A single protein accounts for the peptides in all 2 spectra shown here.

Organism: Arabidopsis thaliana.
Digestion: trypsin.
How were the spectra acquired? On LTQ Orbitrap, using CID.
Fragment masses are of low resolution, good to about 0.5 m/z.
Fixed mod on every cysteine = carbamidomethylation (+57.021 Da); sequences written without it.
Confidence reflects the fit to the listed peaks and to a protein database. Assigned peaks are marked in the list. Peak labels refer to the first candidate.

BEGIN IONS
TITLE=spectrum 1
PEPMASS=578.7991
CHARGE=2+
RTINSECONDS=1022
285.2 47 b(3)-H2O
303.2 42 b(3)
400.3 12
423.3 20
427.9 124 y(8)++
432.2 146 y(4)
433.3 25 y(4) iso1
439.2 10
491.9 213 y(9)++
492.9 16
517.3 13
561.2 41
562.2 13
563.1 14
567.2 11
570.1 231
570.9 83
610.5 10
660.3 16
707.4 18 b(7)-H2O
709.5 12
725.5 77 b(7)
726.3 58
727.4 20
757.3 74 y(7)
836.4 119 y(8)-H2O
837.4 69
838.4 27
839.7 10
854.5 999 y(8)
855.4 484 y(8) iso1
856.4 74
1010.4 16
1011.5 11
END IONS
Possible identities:
* SSKPPLDGNNK [99%]

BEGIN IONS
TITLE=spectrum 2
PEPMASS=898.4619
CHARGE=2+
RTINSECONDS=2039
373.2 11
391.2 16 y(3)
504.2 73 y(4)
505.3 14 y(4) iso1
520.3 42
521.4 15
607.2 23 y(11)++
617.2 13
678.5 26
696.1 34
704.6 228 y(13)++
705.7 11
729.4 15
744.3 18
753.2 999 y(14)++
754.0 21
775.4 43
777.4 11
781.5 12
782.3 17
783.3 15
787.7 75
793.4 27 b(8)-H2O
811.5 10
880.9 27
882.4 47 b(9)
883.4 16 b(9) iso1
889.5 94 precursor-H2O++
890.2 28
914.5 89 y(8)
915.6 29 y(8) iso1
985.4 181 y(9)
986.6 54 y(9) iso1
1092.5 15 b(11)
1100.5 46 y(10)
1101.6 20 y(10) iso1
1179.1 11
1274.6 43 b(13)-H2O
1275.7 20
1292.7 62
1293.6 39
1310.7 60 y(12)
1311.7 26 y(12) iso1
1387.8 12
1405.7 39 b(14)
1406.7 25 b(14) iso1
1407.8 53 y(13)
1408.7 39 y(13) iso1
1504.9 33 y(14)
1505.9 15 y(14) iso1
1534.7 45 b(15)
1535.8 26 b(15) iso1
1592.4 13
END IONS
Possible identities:
* GM(+15.99)SPPPLDAPLSIIEKD [99%]

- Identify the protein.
  Phototropin-2 (PHOT2, P93025).

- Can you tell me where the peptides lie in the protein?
  SSKPPLDGNNK (41-51), GMSPPPLDAPLSIIEKD (874-890).

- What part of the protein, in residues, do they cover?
  The sequence coverage is 28 of 915 residues, equal to 3%.